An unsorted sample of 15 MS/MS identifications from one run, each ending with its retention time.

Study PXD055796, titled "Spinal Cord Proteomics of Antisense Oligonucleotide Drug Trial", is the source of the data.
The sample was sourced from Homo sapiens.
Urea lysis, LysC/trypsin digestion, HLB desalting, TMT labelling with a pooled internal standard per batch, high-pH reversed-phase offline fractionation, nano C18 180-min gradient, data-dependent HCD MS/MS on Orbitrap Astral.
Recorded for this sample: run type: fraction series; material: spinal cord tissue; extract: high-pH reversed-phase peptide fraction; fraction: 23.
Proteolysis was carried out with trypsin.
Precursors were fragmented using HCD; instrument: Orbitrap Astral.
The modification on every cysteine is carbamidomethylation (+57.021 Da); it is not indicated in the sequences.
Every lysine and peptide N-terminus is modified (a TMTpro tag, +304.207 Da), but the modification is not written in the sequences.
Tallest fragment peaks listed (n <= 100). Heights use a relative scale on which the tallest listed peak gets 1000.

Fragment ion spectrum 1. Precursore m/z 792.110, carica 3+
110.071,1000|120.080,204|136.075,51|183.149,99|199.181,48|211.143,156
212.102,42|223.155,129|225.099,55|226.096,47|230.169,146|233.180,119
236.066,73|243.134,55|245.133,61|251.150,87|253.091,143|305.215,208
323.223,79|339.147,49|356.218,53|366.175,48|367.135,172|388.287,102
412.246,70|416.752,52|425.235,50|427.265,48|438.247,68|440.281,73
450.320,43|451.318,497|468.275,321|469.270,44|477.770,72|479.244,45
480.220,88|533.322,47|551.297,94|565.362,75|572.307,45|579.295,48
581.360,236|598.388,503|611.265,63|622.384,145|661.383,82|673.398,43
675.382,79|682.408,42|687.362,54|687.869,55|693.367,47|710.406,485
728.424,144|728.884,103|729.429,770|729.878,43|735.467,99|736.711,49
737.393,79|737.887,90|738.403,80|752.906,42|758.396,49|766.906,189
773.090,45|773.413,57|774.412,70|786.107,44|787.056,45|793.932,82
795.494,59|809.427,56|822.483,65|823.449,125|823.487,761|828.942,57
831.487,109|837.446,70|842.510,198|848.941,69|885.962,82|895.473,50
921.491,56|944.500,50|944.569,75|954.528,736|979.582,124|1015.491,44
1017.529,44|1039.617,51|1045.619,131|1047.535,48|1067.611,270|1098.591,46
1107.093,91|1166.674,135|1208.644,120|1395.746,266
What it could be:
1) YIELMIVNDHLMFK, 0.99
Assignments: imm. H at 110.071 | y3+ at 729.429 | b4+ at 823.487 | b5+ at 954.528 | y2+ at 598.388 | y1+ at 451.318 | b3+ at 710.406 | b1+ at 468.275 | b6+ at 1067.611 | b9+ at 1395.746 | b2+ at 581.360 | tag ion at 305.215 | imm. F at 120.080 | y4+ at 842.510 | b10++ at 766.906 | int(NDH) at 367.135 | int(DH) at 253.091 | b7+ at 1166.674 | int(HL-CO) at 223.155 | b11++ at 823.449 | y7+ at 1208.644 | int(NDHL) at 480.220 | int(HL) at 251.150 | a1+ at 440.281 | int(LM) at 245.133 | a4+ at 795.494 | int(DH-CO) at 225.099 | int(IE) at 243.134 | int(IEL) at 356.218 | imm. Y at 136.075 | a6+ at 1039.617 | b10-NH3++ at 758.396 | int(DHL) at 366.175 | prec-H2O+++ at 786.107 | a3+ at 682.408
Eluted at 14.3 min

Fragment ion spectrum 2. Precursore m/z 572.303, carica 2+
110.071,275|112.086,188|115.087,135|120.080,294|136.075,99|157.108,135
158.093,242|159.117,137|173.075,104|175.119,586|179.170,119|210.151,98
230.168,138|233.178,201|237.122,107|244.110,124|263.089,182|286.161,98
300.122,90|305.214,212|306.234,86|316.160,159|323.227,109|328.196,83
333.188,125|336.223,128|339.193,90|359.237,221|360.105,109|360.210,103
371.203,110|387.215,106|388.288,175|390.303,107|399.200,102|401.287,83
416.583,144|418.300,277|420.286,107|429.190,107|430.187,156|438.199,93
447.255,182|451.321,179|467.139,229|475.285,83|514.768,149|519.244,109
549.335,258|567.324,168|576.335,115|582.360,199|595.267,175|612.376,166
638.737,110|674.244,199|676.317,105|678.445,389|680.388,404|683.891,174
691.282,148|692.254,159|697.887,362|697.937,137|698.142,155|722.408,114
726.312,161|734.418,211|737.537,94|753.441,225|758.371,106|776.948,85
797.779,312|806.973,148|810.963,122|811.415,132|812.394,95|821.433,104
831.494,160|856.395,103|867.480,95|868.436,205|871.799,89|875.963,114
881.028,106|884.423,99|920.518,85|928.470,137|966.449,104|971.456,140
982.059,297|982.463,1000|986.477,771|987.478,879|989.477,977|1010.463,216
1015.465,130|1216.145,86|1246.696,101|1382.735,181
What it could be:
1) IMMMGTR, 0.98
Assignments: y1+ at 175.119 | b3+ at 680.388 | b1+ at 418.300 | b2+ at 549.335 | y1-NH3+ at 158.093 | tag ion at 305.214 | b5+ at 868.436 | imm. R-NH3 at 112.086 | y5+ at 595.267 | y6+ at 726.312 | y3-NH3+ at 316.160 | y1-H2O+ at 157.108 | b4+ at 811.415 | y3+ at 333.188 | a1+ at 390.303
Eluted at 5.5 min

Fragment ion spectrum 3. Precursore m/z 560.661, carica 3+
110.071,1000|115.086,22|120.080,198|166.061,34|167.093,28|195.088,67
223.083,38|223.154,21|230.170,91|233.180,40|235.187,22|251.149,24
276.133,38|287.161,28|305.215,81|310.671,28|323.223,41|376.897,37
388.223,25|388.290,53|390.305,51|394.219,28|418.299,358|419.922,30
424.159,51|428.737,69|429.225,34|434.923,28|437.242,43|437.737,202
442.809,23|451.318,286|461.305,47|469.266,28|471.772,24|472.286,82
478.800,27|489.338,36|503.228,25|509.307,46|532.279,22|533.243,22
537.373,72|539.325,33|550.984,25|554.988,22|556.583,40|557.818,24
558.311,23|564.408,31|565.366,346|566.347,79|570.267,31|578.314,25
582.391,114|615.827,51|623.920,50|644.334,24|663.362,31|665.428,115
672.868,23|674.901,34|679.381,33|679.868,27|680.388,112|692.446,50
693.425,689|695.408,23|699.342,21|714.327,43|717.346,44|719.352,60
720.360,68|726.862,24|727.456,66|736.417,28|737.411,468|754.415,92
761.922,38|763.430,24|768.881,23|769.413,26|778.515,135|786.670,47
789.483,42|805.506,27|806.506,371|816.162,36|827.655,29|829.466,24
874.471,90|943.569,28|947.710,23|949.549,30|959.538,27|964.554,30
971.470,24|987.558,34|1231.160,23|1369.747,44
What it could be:
1) LFQIHGNDK, 0.99
Assignments: imm. H at 110.071 | b3+ at 693.425 | y4+ at 737.411 | b4+ at 806.506 | b1+ at 418.299 | b2+ at 565.366 | y1+ at 451.318 | y5++ at 437.737 | imm. F at 120.080 | a4+ at 778.515 | a3+ at 665.428 | y3+ at 680.388 | y5+ at 874.471 | b5++ at 472.286 | tag ion at 305.215 | y2+ at 566.347 | a2+ at 537.373 | y5-H2O++ at 428.737 | int(HG) at 195.088 | int(HGND) at 424.159 | a1+ at 390.305 | b4-NH3+ at 789.483 | int(FQ) at 276.133 | y6+ at 987.558 | y5-NH3++ at 429.225 | y3-NH3+ at 663.362 | int(HG-CO) at 167.093 | b5+ at 943.569 | b7++ at 557.818 | int(IH) at 251.149 | y7++ at 558.311 | prec-NH3+++ at 554.988 | int(IH-CO) at 223.154
Eluted at 5.1 min

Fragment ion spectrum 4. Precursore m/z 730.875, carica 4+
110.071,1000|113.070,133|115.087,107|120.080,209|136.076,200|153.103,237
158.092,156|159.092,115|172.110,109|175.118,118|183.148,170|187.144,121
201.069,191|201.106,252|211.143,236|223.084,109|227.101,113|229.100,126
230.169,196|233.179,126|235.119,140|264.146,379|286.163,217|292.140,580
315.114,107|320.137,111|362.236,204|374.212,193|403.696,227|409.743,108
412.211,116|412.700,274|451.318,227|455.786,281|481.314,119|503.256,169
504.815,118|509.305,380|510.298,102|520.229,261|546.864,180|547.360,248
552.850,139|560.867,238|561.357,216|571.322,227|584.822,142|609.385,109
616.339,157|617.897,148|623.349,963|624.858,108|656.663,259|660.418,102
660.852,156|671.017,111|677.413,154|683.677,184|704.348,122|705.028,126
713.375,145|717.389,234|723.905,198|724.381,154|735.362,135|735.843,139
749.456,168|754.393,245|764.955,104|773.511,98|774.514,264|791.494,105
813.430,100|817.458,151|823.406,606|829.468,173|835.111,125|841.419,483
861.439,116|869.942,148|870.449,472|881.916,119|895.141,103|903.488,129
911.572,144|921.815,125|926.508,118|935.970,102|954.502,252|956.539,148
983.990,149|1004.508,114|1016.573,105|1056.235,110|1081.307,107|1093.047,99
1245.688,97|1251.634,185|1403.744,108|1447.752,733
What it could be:
1) GFNMSIPMPGHPVNFSSVTLEQAR, 0.99
Assignments: imm. H at 110.071 | b3+ at 623.349 | y13+ at 1447.752 | b5-H2O+ at 823.406 | int(PGH) at 292.140 | b5+ at 841.419 | b2+ at 509.305 | int(PMPGH) at 520.229 | b6+ at 954.502 | b4+ at 754.393 | y6+ at 717.389 | imm. F at 120.080 | b1+ at 362.236 | y3+ at 374.212 | y11+ at 1251.634 | y4+ at 503.256 | y5+ at 616.339 | y1-NH3+ at 158.092 | y13++ at 724.381 | y18++ at 983.990 | y16++ at 869.942 | y8+ at 903.488 | a2+ at 481.314 | y1+ at 175.118 | a6+ at 926.508 | y16-NH3++ at 861.439 | a5+ at 813.430
Eluted at 12.6 min

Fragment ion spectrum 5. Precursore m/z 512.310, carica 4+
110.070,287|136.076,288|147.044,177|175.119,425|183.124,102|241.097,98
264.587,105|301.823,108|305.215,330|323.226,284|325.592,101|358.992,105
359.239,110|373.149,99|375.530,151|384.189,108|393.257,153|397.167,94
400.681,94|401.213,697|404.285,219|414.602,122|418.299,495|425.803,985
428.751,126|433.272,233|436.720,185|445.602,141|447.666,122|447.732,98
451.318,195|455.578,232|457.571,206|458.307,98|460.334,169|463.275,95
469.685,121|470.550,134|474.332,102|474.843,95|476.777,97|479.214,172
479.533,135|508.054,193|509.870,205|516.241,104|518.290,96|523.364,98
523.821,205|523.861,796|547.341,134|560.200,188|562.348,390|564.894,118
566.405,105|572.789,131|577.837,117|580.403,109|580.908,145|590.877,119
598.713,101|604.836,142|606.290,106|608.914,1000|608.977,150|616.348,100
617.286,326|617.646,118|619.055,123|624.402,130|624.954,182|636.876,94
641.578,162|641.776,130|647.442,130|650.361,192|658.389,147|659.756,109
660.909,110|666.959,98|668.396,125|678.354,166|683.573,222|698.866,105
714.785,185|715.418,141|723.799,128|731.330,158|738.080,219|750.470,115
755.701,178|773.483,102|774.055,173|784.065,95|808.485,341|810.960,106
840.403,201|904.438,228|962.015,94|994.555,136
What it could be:
1) LKPVIGVNTDPER, 0.99
Assignments: b6++ at 608.914 | b2++ at 425.803 | b4++ at 523.861 | y3+ at 401.213 | b1+ at 418.299 | y1+ at 175.119 | tag ion at 305.215 | y5+ at 617.286 | prec-NH3++++ at 508.054 | y6+ at 731.330 | b5++ 13C at 580.908 | b5++ at 580.403 | y3-NH3+ at 384.189 | y4+ at 516.241 | b3++ at 474.332
Eluted at 6.3 min

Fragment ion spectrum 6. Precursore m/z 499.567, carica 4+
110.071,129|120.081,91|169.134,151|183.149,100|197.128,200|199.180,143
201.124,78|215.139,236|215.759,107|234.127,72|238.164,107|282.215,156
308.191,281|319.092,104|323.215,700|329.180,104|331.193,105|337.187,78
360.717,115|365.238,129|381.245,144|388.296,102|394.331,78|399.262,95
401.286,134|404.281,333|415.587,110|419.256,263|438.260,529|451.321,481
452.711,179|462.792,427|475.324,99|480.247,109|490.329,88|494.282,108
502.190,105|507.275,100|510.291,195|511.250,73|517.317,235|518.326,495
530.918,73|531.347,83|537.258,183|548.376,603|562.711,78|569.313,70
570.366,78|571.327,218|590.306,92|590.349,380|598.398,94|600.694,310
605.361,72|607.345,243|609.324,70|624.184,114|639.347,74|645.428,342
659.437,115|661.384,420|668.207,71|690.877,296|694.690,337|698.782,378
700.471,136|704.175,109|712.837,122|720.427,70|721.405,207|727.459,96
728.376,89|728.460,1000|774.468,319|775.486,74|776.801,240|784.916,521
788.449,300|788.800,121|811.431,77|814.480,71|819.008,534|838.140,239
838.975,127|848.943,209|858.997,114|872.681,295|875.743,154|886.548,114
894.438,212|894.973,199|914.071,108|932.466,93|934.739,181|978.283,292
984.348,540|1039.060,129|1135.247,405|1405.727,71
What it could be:
1) NVPLPVIAELPPK, 0.99
Assignments: b4+ at 728.460 | y3++ at 323.215 | y2+ at 548.376 | b2+ at 518.326 | y1+ at 451.321 | y3+ at 645.428 | b1+ at 419.256 | int(PVIAE) at 510.291 | a4+ at 700.471 | a2+ at 490.329 | y2-NH3+ at 531.347
Eluted at 13.5 min

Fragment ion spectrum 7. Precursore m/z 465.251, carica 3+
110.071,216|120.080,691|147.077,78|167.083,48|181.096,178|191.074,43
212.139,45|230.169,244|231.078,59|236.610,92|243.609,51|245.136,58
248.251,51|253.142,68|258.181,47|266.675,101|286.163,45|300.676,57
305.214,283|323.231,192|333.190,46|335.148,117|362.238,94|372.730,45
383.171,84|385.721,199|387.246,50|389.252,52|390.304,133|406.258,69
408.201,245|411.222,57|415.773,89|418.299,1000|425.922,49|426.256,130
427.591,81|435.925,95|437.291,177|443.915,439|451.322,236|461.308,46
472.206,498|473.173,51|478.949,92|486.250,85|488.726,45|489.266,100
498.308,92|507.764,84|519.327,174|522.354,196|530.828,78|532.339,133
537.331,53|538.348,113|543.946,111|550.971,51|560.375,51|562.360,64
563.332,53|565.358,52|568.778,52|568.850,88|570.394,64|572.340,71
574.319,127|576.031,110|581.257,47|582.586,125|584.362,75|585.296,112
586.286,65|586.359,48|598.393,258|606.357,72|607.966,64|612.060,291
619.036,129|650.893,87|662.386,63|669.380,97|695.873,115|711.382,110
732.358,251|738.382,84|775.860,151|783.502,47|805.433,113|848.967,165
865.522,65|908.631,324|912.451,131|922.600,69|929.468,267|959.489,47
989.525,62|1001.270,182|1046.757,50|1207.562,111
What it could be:
1) LPM(ox)FLHCR, 0.98
Assignments: b1+ at 418.299 | imm. F at 120.080 | y3+ at 472.206 | prec-CH4SO+++ at 443.915 | tag ion at 305.214 | y5+ at 732.358 | imm. H at 110.071 | a1+ at 390.304 | y7-CH4SO+ at 912.451 | y2+ at 335.148 | y4+ at 585.296 | y3++ at 236.610 | b3+ at 662.386 | y7++ at 488.726
Eluted at 5.6 min

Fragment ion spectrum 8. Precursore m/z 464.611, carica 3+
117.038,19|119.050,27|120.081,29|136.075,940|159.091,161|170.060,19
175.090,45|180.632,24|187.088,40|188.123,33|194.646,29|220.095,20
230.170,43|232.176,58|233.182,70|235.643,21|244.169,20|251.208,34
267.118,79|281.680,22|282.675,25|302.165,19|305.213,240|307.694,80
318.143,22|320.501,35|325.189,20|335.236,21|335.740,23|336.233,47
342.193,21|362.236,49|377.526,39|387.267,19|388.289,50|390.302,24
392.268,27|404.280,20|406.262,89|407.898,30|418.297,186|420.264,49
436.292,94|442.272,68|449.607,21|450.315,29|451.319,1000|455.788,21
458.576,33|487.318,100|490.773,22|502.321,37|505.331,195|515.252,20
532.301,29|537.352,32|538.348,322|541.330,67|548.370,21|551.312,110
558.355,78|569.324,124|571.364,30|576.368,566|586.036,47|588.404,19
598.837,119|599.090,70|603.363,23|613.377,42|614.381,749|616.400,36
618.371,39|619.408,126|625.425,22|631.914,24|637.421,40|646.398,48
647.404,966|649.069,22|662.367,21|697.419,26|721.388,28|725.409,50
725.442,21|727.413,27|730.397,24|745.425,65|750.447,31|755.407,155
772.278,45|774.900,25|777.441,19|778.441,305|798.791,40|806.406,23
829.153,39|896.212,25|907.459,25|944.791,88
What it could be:
1) ISAAMYK, 0.98
Assignments: y1+ at 451.319 | b4+ at 647.404 | imm. Y at 136.075 | y2+ at 614.381 | b3+ at 576.368 | b5+ at 778.441 | tag ion at 305.213 | b2+ at 505.331 | b1+ at 418.297 | a4+ at 619.408 | b2-H2O+ at 487.318 | y2++ at 307.694 | b3-H2O+ at 558.355 | y3+ at 745.425 | a5+ at 750.447 | y3-H2O+ at 727.413 | a1+ at 390.302 | a3+ at 548.370
Eluted at 5.7 min

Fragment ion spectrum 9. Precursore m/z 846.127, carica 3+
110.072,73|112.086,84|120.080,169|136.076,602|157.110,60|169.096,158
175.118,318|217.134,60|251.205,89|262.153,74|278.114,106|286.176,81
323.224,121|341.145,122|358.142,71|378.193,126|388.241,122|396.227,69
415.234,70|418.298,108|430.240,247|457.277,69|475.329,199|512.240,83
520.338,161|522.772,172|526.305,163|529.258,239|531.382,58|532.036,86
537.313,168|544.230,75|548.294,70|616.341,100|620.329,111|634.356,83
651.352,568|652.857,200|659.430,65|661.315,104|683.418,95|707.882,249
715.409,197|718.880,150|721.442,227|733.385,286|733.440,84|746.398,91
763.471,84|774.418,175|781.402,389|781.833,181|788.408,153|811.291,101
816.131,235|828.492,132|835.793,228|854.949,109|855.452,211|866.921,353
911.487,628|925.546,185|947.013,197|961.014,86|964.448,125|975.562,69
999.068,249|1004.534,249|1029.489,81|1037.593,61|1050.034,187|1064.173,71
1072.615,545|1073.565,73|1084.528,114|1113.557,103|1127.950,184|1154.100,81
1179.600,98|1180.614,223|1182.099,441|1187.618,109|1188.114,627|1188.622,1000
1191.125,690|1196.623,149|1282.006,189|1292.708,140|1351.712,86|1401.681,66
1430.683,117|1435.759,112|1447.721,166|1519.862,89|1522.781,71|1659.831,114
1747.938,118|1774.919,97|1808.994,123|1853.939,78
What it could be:
1) GLCRPENIGYPFLVSVPASR, 0.99
Assignments: b13++ at 911.487 | imm. Y at 136.076 | b9++ at 651.352 | y10+ at 1072.615 | b11++ at 781.402 | y1+ at 175.118 | b15++ at 1004.534 | y4+ at 430.240 | b12++ 13C at 855.452 | y7+ at 715.409 | b4-NH3+ at 774.418 | imm. F at 120.080 | b10-NH3+ at 1447.721 | y12+ at 1292.708 | y8+ at 828.492 | int(PEN) at 341.145 | b12++ at 854.949 | y6+ at 616.341 | b14++ at 961.014 | imm. R-NH3 at 112.086 | int(VSV) at 286.176 | y2+ at 262.153 | int(PFLV) at 457.277 | b4++ at 396.227 | y9+ at 975.562 | y1-H2O+ at 157.110
Eluted at 10.7 min

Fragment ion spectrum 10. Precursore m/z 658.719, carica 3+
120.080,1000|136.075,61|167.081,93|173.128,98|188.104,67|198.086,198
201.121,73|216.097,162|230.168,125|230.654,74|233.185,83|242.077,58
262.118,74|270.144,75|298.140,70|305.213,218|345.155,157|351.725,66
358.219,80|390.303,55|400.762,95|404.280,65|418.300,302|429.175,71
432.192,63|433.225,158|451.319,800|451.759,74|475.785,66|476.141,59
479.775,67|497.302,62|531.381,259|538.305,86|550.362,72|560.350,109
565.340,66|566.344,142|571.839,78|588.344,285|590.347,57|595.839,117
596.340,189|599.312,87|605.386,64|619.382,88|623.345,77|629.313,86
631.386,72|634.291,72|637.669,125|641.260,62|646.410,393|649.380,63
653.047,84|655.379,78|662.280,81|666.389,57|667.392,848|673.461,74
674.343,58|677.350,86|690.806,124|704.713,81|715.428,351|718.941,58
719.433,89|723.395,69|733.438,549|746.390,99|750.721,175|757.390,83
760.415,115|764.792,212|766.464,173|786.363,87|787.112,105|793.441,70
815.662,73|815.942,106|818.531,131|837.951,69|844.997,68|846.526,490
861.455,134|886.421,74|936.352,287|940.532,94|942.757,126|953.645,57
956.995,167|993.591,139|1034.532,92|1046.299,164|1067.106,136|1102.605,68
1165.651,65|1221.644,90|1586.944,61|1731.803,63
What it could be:
1) IIDSLFNTVTDK, 0.99
Assignments: imm. F at 120.080 | y3+ at 667.392 | y1+ at 451.319 | b4+ at 733.438 | b5+ at 846.526 | b3+ at 646.410 | b4-H2O+ at 715.428 | b1+ at 418.300 | b2+ at 531.381 | tag ion at 305.213 | int(NT-H2O) at 198.086 | y4+ at 766.464 | int(NT) at 216.097 | y2+ at 566.344 | b6+ at 993.591 | a5+ at 818.531 | int(SL-CO) at 173.128 | prec-NH3+++ at 653.047 | int(FN) at 262.118 | int(SL) at 201.121 | int(NT-CO) at 188.104 | y3-H2O+ at 649.380 | a1+ at 390.303
Eluted at 14.6 min

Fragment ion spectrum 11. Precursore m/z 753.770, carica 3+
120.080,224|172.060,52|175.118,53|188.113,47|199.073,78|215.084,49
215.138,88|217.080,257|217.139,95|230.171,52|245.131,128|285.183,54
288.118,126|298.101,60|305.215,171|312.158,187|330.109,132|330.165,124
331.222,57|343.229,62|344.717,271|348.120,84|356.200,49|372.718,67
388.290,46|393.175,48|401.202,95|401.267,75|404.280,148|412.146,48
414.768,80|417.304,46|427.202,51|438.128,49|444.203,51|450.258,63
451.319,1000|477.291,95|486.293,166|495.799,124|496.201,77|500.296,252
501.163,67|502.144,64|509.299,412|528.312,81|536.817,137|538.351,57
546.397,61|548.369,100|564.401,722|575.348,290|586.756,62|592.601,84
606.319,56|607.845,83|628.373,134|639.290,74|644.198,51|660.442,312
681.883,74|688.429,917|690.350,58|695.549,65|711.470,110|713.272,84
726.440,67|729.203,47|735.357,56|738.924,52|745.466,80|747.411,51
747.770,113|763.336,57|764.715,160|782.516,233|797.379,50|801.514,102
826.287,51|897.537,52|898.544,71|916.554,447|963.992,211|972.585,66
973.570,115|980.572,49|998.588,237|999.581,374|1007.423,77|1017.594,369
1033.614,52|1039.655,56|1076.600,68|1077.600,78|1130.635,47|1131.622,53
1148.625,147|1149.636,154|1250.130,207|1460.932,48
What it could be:
1) VGNIIDTMITDAFLK, 0.99
Assignments: y1+ at 451.319 | b4+ at 688.429 | y2+ at 564.401 | b6+ at 916.554 | b7-H2O+ at 999.581 | b7+ at 1017.594 | b3+ at 575.348 | int(DT) at 217.080 | y6+ at 998.588 | y4+ at 782.516 | imm. F at 120.080 | int(IDT-H2O) at 312.158 | tag ion at 305.215 | b8+ 13C at 1149.636 | b1+ at 404.280 | b8+ at 1148.625 | int(DTM-H2O) at 330.109 | int(MI) at 245.131 | int(TDA) at 288.118 | int(IDT) at 330.165 | prec-H2O+++ at 747.770 | y3+ at 711.470 | b5+ at 801.514 | int(ITDA) at 401.202 | int(IT) at 215.138 | int(DTM) at 348.120 | b6-H2O+ at 898.544 | y2-H2O+ at 546.397 | b8-NH3+ at 1131.622 | y5+ at 897.537 | y6-H2O+ at 980.572 | b8-H2O+ at 1130.635
Eluted at 17.2 min

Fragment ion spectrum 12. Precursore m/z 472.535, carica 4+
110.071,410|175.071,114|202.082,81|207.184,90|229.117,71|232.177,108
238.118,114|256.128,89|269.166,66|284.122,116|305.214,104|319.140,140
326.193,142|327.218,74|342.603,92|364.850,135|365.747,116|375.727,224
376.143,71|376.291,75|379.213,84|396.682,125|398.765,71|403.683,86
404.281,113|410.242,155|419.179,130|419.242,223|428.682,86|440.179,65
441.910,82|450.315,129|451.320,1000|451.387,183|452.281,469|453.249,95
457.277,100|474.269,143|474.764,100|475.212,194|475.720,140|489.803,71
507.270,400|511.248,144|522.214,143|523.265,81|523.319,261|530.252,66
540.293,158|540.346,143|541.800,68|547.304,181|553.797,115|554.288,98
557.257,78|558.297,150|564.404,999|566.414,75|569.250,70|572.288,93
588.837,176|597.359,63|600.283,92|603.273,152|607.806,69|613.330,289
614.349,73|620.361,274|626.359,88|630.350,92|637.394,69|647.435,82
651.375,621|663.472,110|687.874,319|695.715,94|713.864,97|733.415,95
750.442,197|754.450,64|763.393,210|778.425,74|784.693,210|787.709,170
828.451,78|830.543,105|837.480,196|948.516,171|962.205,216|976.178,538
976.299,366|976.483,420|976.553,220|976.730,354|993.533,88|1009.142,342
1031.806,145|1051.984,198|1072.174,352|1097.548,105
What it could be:
1) FAQVSSSNVVLK, 0.99
Assignments: y1+ at 451.320 | y2+ at 564.404 | b3+ at 651.375 | b1+ at 452.281 | b2+ at 523.319 | b4+ at 750.442 | b5+ at 837.480 | y3+ at 663.472 | tag ion at 305.214 | b4-NH3+ at 733.415 | b7-H2O+ at 993.533 | int(SSSN) at 376.143
Eluted at 8.3 min

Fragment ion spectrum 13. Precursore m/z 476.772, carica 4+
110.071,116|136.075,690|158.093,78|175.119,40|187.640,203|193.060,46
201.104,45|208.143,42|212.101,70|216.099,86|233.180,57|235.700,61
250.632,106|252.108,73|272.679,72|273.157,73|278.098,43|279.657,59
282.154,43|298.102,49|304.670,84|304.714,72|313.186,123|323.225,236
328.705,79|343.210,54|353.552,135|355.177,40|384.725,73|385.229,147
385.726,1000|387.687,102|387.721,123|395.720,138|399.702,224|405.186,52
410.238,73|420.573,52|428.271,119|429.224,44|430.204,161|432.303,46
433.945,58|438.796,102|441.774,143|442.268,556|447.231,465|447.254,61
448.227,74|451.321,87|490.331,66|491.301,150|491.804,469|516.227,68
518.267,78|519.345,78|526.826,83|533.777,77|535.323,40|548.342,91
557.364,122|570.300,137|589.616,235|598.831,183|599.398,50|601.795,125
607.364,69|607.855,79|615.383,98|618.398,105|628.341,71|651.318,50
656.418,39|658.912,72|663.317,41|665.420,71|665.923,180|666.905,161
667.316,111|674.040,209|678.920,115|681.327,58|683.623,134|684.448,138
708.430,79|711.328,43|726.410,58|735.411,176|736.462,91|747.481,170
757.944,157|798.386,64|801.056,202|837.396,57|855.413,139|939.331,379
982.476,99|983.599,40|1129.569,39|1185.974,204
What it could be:
1) TLHNLVIQYASQGR, 0.99
Assignments: b4++ at 385.726 | imm. Y at 136.075 | b5++ at 442.268 | b6++ at 491.804 | y4+ at 447.231 | y4-NH3+ at 430.204 | imm. H at 110.071 | y5-H2O++ at 250.632 | b7++ at 548.342 | b3++ at 328.705 | b2+ at 519.345 | y5+ at 518.267 | y1-NH3+ at 158.093 | y6+ at 681.327 | y4-H2O+ at 429.224 | y6-H2O+ at 663.317 | y1+ at 175.119
Eluted at 6.2 min

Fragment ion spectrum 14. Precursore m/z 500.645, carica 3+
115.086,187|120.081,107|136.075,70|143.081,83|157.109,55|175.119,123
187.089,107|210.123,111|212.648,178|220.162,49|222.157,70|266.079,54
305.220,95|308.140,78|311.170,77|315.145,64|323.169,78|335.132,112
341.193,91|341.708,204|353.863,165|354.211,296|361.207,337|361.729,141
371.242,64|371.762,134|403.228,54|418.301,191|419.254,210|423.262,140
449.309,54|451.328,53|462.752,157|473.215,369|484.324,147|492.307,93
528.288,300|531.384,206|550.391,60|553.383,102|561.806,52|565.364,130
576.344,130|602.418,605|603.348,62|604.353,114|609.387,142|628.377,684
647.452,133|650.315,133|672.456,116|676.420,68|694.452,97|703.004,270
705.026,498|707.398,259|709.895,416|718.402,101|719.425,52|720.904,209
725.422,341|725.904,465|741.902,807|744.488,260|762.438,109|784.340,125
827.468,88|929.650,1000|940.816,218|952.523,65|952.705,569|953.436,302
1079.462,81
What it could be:
1) LIAAAQSGLPVR, 0.99
Assignments: y6+ at 628.377 | b3+ at 602.418 | y3-NH3+ at 354.211 | b5+ at 744.488 | b2+ at 531.384 | b1+ at 418.301 | y4+ at 484.324 | y1+ at 175.119 | y8+ at 827.468 | y10-NH3+ at 952.523 | y3+ at 371.242 | y1-H2O+ at 157.109
Eluted at 8.5 min

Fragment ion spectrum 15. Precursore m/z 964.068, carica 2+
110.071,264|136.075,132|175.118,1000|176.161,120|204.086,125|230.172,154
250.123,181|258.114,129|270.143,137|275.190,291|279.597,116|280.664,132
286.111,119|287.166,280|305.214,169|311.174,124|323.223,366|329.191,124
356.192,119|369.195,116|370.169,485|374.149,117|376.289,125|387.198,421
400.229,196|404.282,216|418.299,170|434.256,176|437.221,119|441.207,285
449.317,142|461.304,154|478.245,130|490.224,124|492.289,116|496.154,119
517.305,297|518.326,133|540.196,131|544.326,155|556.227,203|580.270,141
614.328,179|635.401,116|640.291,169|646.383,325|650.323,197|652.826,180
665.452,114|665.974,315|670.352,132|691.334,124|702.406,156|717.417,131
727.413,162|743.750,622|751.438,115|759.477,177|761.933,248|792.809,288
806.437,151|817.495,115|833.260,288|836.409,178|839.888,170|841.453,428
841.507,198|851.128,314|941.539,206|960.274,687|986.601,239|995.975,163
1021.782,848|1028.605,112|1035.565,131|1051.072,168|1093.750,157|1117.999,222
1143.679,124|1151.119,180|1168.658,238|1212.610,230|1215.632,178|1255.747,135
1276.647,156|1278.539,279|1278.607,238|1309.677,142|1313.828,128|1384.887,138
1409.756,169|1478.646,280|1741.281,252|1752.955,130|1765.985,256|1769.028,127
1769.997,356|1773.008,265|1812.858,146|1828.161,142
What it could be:
1) VNQLVQTLIVQPDR, 0.99
Assignments: y1+ at 175.118 | y3-NH3+ at 370.169 | y3+ at 387.198 | b3+ at 646.383 | b6+ at 986.601 | y10+ at 1168.658 | b1+ at 404.282 | y8+ at 941.539 | b5-NH3+ at 841.507 | y5+ at 614.328 | b4+ at 759.477 | tag ion at 305.214 | y6+ at 727.413 | b2+ at 518.326 | b9+ at 1313.828 | a1+ at 376.289 | int(NQL) at 356.192 | y3-H2O+ at 369.195
Eluted at 12.8 min